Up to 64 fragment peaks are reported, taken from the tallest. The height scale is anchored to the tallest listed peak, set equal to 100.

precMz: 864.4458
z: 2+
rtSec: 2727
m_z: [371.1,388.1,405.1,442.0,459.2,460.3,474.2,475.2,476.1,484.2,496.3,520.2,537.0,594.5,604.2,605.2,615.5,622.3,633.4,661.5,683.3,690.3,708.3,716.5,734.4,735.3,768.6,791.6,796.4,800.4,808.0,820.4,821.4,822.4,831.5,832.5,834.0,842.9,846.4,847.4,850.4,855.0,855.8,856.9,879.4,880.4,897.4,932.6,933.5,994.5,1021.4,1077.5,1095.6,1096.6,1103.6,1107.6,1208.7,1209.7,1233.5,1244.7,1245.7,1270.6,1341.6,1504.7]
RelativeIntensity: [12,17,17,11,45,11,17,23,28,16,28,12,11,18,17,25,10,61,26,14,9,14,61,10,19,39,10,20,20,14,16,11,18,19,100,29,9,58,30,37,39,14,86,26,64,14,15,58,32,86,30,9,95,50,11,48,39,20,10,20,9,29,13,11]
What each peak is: 484.2 [y4], 520.2 [b5], 633.4 [b6], 661.5 [y11²⁺], 734.4 [y6], 791.6 [b14²⁺], 796.4 [b7], 831.5 [y7], 832.5 [y7 isotope], 855.8 [prec-H2O²⁺], 879.4 [b8-H2O], 880.4 [b8-H2O isotope], 897.4 [b8], 932.6 [y8], 933.5 [y8 isotope], 994.5 [b9], 1095.6 [y9], 1096.6 [y9 isotope], 1103.6 [a10], 1208.7 [y10], 1209.7 [y10 isotope], 1244.7 [b11], 1245.7 [b11 isotope]
Possible identities:
1. GGYELLYTPHIAHEK	99%
Mods: none; Bond coverage: 8 of 14; Measured neutral mass: 1726.877 Da; Stretches of unproven order: G1-E4, H10-I11, A12-E14

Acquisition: Sample organism: Acidithiobacillus caldus. Experimental condition: strain: DSM 8584; genome: GCF_000175575.2; setting: axenic continuous culture, 38 °C; medium: Mackintosh basal salt medium with 5 mM potassium tetrathionate, pH 2.0. Digestion: trypsin. The spectra come from LTQ Orbitrap Elite, and fragmentation was by CID. Fragment tolerance: 0.5 m/z.